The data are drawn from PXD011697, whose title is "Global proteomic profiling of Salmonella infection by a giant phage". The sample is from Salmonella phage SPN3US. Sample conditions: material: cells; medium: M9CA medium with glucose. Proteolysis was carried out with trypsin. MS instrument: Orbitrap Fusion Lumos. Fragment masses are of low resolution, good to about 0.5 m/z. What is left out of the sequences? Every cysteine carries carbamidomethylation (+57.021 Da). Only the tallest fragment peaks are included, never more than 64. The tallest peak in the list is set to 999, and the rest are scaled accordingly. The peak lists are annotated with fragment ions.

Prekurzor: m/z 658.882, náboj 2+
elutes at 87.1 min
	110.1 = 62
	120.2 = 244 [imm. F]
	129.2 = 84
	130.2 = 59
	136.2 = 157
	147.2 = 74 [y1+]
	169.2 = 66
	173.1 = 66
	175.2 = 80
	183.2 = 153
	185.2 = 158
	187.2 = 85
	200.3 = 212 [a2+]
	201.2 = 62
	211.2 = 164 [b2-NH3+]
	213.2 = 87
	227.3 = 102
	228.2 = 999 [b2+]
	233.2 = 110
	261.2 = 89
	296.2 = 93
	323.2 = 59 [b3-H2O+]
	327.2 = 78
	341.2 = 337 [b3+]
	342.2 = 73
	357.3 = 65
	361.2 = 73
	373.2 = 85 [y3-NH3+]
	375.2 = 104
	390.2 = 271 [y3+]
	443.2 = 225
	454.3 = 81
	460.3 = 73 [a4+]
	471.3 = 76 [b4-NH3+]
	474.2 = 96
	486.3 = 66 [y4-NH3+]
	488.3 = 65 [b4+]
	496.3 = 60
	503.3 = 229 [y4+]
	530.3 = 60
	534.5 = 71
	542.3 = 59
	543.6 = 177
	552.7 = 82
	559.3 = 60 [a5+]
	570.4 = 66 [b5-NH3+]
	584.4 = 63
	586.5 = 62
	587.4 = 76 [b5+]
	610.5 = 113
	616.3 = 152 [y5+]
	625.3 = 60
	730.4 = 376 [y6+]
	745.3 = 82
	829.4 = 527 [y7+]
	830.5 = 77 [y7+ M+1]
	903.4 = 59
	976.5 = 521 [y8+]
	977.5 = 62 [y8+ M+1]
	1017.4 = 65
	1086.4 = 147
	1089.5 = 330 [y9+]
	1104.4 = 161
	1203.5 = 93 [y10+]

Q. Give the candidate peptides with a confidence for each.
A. INLFVNLLNEK
Match confidence: secure, 99%
Alternatives: none found

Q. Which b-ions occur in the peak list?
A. b2, b3, b4 and b5.

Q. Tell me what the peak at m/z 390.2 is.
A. The identity of the m/z 390.2 peak is y3+: the last 3 residues (NEK), charge 1+.

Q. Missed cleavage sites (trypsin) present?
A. No site was missed.